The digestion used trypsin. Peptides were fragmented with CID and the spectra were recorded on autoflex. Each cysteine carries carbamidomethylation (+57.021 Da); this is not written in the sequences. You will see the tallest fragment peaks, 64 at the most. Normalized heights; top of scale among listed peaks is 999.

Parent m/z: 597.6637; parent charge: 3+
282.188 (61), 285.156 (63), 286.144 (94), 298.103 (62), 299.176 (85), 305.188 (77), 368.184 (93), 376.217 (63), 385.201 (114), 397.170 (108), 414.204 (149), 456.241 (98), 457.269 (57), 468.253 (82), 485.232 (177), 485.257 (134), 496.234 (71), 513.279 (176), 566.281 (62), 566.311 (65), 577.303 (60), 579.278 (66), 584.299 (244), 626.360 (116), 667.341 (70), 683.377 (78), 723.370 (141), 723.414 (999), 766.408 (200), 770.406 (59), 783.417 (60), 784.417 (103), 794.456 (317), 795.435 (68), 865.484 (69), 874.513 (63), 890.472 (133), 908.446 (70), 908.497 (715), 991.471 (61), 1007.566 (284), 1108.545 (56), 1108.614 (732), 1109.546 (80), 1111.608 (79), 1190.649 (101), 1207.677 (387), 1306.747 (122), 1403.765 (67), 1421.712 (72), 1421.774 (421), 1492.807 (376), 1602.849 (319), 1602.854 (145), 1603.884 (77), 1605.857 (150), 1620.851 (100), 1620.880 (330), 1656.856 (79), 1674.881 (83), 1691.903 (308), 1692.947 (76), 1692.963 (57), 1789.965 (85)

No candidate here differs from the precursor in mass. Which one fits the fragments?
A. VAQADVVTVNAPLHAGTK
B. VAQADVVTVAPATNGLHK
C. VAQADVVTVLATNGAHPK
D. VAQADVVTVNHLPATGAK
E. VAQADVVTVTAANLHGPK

A

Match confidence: 99%
Assigned peaks:
285.156,internal VNA
299.176,b3
376.217,y4
485.232,b5
513.279,y5
584.299,b6
626.360,y6
683.377,b7
723.414,y7
766.408,b8-18
784.417,b8
794.456,y8
865.484,b9-18
890.472,y9-18
908.497,y9
1007.566,y10
1108.614,y11
1190.649,y12-17
1207.677,y12
1306.747,y13
1403.765,y14-18
1421.774,y14
1492.807,y15
1602.854,y16-18
1620.880,y16
1674.881,y17-17
1691.903,y17